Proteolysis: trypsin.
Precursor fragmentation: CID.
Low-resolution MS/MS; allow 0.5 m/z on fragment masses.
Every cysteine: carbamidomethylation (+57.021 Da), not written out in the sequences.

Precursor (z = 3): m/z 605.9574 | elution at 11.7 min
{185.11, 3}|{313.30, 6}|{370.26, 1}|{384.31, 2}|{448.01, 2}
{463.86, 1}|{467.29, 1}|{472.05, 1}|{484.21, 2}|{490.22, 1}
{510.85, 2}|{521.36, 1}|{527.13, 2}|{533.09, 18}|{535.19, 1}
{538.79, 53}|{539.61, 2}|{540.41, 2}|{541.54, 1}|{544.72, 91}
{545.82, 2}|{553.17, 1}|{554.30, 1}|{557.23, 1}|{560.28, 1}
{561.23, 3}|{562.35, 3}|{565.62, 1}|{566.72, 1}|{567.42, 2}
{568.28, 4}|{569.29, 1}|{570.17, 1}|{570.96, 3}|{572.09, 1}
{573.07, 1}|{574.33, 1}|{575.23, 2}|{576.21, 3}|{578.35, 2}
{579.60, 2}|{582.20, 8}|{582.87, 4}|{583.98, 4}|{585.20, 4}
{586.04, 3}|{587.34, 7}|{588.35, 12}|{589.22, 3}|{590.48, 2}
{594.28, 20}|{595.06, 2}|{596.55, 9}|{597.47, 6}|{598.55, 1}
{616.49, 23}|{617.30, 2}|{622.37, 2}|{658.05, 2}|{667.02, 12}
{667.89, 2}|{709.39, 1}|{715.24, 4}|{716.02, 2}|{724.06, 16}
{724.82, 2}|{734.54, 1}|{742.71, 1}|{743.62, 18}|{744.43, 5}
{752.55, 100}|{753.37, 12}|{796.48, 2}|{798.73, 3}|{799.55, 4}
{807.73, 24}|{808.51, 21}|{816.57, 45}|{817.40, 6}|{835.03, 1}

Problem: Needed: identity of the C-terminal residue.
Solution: Arginine, i.e. R.

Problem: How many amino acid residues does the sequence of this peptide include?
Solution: 18 residues.

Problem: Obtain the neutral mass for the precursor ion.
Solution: (m/z − 1.00728) × 3 = 1814.850 Da.

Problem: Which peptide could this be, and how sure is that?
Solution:
1) ALQGNTPNSHSSSSSSVR, 99%

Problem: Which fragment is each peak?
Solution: 622.37 y6 | 616.49 y12^2+ | 667.02 y13^2+ | 724.06 y14^2+ | 752.55 y15^2+ | 816.57 y16^2+ | 544.72 y16^3+ | 185.11 b2 | 313.30 b3 | 585.20 b6 | 743.62 y15-H2O^2+ | 538.79 y16-H2O^3+ | 807.73 y16-H2O^2+ or y16-NH3^2+

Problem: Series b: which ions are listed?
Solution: b2, b3 and b6.

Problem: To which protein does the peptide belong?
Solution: Rho guanine nucleotide exchange factor 12 (A0A8W8LA03), residues 904 to 921; number of other genes with the same peptide: 3.

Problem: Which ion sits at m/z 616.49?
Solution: The ion at m/z 616.49 is y12^2+, corresponding to the last 12 residues (PNSHSSSSSSVR), charge 2+.

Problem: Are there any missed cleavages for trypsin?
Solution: No site was missed.